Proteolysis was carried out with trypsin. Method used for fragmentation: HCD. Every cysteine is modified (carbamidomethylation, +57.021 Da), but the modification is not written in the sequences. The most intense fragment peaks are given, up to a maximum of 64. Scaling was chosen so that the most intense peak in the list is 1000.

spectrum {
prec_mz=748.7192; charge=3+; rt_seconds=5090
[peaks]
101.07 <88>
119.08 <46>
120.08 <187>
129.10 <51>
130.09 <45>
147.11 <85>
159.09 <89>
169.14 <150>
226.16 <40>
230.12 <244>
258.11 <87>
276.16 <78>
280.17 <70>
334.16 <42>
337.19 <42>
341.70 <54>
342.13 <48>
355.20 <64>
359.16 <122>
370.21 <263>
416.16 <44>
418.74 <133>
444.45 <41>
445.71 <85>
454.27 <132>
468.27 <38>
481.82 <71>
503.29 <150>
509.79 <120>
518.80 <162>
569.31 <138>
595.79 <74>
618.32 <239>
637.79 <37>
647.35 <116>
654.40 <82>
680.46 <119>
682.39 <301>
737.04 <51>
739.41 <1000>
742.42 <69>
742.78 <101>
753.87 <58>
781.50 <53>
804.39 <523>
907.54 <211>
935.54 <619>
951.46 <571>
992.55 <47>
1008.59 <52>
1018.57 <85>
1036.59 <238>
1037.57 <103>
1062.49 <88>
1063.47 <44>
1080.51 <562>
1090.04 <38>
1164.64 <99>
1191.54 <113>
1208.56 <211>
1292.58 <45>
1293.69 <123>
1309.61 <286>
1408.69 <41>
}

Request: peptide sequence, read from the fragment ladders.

In neutral form, the 3+ precursor at m/z 748.7192 has a mass of 2243.136 Da.

Start at 19.018 (water plus a proton) and follow the y series from the C-terminus:
y1 147.11: +128.09 = K
y2 276.16: +129.05 = E
y4 503.29: +227.13 = a gap that fits A + R, or L/I + N, or Q + V (order open)
y5 618.32: +115.03 = D
y6 804.39: +186.07 = W
y7 951.46: +147.07 = F
y8 1080.51: +129.05 = E
y9 1208.56: +128.05 = Q
y10 1309.61: +101.05 = T
y11 1408.69: +99.08 = V
Step from the last y ion to MH+: 835.45 = an unread stretch

Start at 1.007 (a proton) and follow the b series from the N-terminus:
b(n) 569.31: +568.30 = an unread stretch
b(n) 682.39: +113.08 = L/I
b(n) 739.41: +57.02 = G
b(n) 935.54: +196.13 = a gap that fits P + V (order open)
b(n) 1036.59: +101.05 = T
b(n) 1164.64: +128.05 = Q
b(n) 1293.69: +129.05 = E

The complement of y 1408.69 lies 97.05 from b 739.41: P

These steps get as far as <568.30>LGPVTQEFWD<227.13>EK, leaving the gaps open. Mass does not tell L from I, so L stands for either.

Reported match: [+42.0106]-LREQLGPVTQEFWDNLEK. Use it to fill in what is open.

568.30: [+42.0106]-LREQ, 568.297 by calculation
227.13: NL, 227.127 by calculation
Its calculated mass is 2243.122 Da, and the precursor gives 2243.136.

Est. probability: 0.99
Peaks accounted for:
- b6, 739.41
- b8, 935.54
- y7, 951.46
- y8, 1080.51
- y6, 804.39
- b5, 682.39
- y10, 1309.61
- b6 2+, 370.21
- TQ internal, 230.12
- y5, 618.32
- b9, 1036.59
- a8, 907.54
- y9, 1208.56
- immonium F, 120.08
- b9 2+, 518.80
- y4, 503.29
- b4, 569.31
- b7 2+, 418.74
- b11, 1293.69
- TQE internal, 359.16
- b9-H2O 2+, 509.79
- b11 2+, 647.35
- y9-NH3, 1191.54
- b10, 1164.64
- immonium W, 159.09
- y8-H2O, 1062.49
- immonium Q, 101.07
- EQ internal, 258.11
- y1, 147.11
- b9-H2O, 1018.57
- a5, 654.40
- y2, 276.16
- GPVT internal, 355.20
- b5 2+, 341.70
- a9, 1008.59
- y1-H2O, 129.10
- y1-NH3, 130.09
- y10-NH3, 1292.58
- WDN internal, 416.16
- FW internal, 334.16
- y11, 1408.69
- b8 2+, 468.27